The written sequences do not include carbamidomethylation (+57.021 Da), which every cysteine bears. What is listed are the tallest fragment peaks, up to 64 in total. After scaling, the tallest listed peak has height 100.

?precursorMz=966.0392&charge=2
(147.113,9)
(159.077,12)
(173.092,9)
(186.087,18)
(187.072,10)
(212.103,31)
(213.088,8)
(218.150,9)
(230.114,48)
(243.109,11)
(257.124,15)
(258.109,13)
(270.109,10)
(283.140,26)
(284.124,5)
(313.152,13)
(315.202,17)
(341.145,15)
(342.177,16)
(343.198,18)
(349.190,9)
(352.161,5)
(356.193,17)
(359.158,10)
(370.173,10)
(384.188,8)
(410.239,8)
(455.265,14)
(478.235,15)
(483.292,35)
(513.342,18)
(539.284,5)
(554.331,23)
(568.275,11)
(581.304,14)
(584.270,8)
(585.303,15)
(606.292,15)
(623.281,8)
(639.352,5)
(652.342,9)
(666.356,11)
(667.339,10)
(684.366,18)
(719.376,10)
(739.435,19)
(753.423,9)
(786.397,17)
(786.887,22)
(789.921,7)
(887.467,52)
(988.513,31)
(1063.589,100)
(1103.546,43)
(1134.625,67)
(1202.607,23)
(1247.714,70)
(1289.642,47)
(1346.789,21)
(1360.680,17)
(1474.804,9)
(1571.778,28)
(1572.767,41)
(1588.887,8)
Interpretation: TQLNQVIAPAAAAQAPAPAK - 99%
Modifications: none
Elemental formula: C85H143N25O26
Theoretical neutral mass: 1930.0636 Da
Mass error: +0.1 ppm
Intensity explained: 48%
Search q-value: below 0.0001
Source protein: Adventurous-gliding motility protein Z (aglZ, Q1D823)
Location: 1317-1336
Protein's organism: Myxococcus xanthus
Measured neutral mass: 1930.064 Da
Order taken from the database: T1-Q2, N4-Q5, P9-A12, A13-Q14, P16-A17
Identified fragments: 147.11 y1 | 218.15 y2 | 315.20 y3 | 483.29 y5 | 554.33 y6 | 753.42 y8 | 1063.59 y12 | 1134.63 y13 | 1247.71 y14 | 1346.79 y15 | 1588.89 y17 | 230.11 b2 | 343.20 b3 | 585.30 b5 | 684.37 b6 | 212.10 b2-H2O | 213.09 b2-NH3 | 568.28 b5-NH3 | 666.36 b6-H2O | 667.34 b6-NH3 | 243.11 internal-NQ | 342.18 internal-NQV | 356.19 internal-QLN | 455.27 internal-LNQV

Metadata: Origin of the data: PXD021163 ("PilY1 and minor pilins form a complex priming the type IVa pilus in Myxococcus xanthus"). This sample is of Myxococcus xanthus DK 1622 origin. Sample details: strain: DK1622 derivative. Proteins were digested with trypsin. The peptides were measured on Q Exactive.